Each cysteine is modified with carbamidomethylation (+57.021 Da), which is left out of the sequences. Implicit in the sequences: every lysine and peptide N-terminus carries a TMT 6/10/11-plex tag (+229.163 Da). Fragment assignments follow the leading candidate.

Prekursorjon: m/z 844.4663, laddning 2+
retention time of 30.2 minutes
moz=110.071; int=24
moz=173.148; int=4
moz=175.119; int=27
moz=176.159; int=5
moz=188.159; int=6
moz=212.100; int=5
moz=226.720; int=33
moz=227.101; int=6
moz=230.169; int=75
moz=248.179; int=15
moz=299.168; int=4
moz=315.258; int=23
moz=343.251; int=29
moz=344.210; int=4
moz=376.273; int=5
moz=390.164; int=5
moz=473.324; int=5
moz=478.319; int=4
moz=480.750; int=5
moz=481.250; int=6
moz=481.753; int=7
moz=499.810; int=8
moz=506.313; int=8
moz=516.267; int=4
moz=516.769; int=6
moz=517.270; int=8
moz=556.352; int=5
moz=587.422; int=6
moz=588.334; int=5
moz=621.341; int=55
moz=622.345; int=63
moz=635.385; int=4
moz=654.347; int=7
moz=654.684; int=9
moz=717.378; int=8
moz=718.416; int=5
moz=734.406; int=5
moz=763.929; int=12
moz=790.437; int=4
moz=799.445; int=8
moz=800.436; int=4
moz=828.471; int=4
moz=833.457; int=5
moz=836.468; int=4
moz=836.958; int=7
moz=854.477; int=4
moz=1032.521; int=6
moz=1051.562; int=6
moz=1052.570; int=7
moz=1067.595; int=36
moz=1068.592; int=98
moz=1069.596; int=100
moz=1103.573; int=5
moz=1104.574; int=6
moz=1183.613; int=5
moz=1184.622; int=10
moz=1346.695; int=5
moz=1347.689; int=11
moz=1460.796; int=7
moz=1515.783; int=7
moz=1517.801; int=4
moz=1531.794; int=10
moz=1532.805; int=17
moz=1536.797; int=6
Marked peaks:
m/z 175.119: y(1)
m/z 1067.595: y(10)
m/z 343.251: b(1)
m/z 506.313: b(2)
m/z 621.341: b(3)
m/z 718.416: b(4)
m/z 315.258: a(1)
m/z 478.319: a(2)
m/z 299.168: ALN internal
m/z 230.169: whole tag
Sequence: LYDPNQAALNALR, probability 90%
Molecular formula: C72[13C]4H123N20[15N]O22
Theoretical neutral mass: 1686.9256 Da
Precursor mass error: -4.5 ppm
Matched intensity: 30%
Cleavages seen: 5 of 12
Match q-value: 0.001
Observed mass: 1686.918 Da
Residues the ladder does not order: N5-L12

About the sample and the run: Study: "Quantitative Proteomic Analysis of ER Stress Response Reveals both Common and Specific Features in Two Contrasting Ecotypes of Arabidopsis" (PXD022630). Sample: Arabidopsis thaliana. The sample: material: whole seedlings. The protein sample was treated with trypsin for digestion. Spectra were acquired by HCD fragmentation; the instrument was Q Exactive.